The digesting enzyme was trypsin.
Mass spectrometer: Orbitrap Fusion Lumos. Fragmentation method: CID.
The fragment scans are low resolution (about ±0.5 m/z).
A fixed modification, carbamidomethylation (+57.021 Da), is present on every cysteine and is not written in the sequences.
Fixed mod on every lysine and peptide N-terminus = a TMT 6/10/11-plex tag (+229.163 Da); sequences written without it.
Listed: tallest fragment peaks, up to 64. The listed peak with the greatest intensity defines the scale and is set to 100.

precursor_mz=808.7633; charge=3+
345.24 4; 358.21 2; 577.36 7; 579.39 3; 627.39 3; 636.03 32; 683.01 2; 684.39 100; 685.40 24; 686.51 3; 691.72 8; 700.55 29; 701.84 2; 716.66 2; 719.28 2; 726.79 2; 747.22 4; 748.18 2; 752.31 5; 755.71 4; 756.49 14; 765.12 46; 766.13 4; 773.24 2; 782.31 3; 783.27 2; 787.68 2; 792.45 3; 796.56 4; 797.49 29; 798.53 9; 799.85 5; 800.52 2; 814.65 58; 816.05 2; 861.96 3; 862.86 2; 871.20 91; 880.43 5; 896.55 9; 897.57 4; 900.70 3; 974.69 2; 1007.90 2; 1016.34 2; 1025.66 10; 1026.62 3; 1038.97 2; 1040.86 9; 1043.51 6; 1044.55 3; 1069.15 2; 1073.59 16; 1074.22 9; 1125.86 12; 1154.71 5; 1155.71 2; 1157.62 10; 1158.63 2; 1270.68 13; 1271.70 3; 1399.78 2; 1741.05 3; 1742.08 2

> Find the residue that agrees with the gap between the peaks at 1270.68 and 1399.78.
Subtraction gives 129.10, which matches the residue mass of glutamate (E) (129.04).

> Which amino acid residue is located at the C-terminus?
It is arginine (R).

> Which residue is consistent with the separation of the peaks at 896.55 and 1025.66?
The interval measures 129.11 and matches glutamate (E), residue mass 129.04.

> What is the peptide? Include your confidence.
FSISTDYNLEEVLPELGIR
Match confidence: confident, 99%

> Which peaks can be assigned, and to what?
  345.24 y3
  577.36 b3
  636.03 b9²⁺
  684.39 y6
  685.40 y6 M+1
  700.55 b10²⁺
  765.12 b11²⁺
  797.49 y7
  798.53 y7 M+1
  814.65 b12²⁺
  861.96 b13-H2O²⁺
  871.20 b13²⁺
  880.43 b6
  896.55 y8
  897.57 y8 M+1
  1025.66 y9
  1026.62 y9 M+1
  1040.86 b16²⁺
  1043.51 b7
  1044.55 b7 M+1
  1069.15 b17²⁺
  1125.86 b18²⁺
  1154.71 y10
  1155.71 y10 M+1
  1157.62 b8
  1158.63 b8 M+1
  1270.68 b9
  1271.70 b9 M+1
  1399.78 b10